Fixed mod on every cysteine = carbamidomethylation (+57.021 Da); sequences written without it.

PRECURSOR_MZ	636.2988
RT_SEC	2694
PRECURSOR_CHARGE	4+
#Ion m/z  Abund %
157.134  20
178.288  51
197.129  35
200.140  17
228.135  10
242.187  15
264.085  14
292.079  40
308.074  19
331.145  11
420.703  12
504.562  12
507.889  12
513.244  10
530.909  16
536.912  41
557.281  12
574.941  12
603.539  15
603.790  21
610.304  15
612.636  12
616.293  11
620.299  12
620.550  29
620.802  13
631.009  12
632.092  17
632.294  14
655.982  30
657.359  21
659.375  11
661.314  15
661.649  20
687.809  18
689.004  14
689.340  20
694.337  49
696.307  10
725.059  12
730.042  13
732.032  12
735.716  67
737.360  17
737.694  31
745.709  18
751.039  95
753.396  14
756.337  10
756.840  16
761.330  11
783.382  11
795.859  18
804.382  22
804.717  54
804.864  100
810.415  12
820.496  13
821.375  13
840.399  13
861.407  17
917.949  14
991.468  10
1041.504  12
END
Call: MCGLVM(ox)LLPHGYEGQGPEHSSAR (very strong, 98%)
Modified residues: oxidation on M6 | Elemental formula: C107H168N32O34S3 | Precursor error: +3.9 ppm | Matched intensity: 55% | Backbone bonds with an ion: 14 of 22 | Organism: Escherichia coli | Neutral mass: 2541.166 Da | Residues whose order the peaks leave open: G11-E13, G14-Q15, P17-E18, H19-R23
Peak assignments: y15^2+ (804.86), y21^3+ (751.04), y22^3+ 13C (804.72), y19^3+ (694.34), y15^3+ (536.91), b2 (292.08), precursor-64^4+ 13C (620.55), y22^3+ (804.38), y22^4+ 13C (603.79), y18^3+ 13C (661.65), y15-18^2+ (795.86), y13^2+ (687.81), y16^2+ (861.41), y14^2+ 13C (756.84), y22^4+ (603.54), y18^3+ (661.31), a2 (264.09), y17^2+ (917.95), precursor-64^4+ 13C2 (620.80), b7 (821.38), y8 (840.40), y14^3+ (504.56), y8^2+ (420.70), precursor-64^4+ (620.30), y5 (557.28), y20^3+ (732.03), internal-CGL (331.15), y7 (783.38), y18^2+ (991.47), y10^2+ (513.24), y14^2+ (756.34)

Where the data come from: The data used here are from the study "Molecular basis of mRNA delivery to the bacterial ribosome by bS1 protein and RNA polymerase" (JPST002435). The analysed material came from Escherichia coli. Proteins were proteolysed with trypsin. Spectra were recorded on Orbitrap Fusion Lumos using HCD fragmentation.